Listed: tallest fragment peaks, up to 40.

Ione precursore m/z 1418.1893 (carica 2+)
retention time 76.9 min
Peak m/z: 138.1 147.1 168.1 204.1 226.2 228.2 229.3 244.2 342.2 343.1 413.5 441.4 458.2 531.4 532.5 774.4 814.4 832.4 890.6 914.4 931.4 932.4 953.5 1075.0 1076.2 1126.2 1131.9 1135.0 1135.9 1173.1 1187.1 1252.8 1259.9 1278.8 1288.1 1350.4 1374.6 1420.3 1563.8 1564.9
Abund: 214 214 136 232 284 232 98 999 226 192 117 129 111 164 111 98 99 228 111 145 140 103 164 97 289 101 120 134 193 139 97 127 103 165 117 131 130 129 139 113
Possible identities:
#1 VQNVEDFVPEDGLDRSFLEDTSVPK (99%)
Mods: none; Molecular formula: C124H191N31O45; Explained intensity: 56%; Source protein: Rab-like protein 6 (Rabl6, Q5U3K5); Position in protein: 399-423; Organism: Mus musculus; Observed mass: 2834.364 Da; Residues whose order the peaks leave open: V1-Q2, E5-D6, P9-D11, G12-D14, R15-D20, T21-V23
Peaks accounted for: 147.1 (y1+); 226.2 (y2-H2O+); 228.2 (b2+); 244.2 (y2+); 342.2 (b3+); 441.4 (b4+); 531.4 (y5+); 814.4 (b7-H2O+); 832.4 (b7+); 914.4 (b8-NH3+); 931.4 (b8+); 932.4 (b8+ isotope); 953.5 (y17++); 1076.2 (y19++); 1278.8 (y11+); 1563.8 (y14+); 1564.9 (y14+ isotope)

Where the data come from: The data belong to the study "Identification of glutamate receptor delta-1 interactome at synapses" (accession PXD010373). Taxon: Mus musculus. The study maps proteins that bind the glutamate receptor delta-1 (GluD1) at developing synapses, to explain how it organises inhibitory synapses. GluD1 was immunoprecipitated from synaptic membrane fractions of postnatal day 15 mouse brains in three independent replicates, each compared with a control pull-down using total rabbit IgG. Sample details: strain: Swiss; material: brain synaptic membrane fraction; time: postnatal day 15; extract: immunoprecipitation, on-bead tryptic digest. The digest was prepared with trypsin. Measured on Orbitrap Fusion Lumos (HCD). The fragment scans are low resolution (about ±0.5 m/z).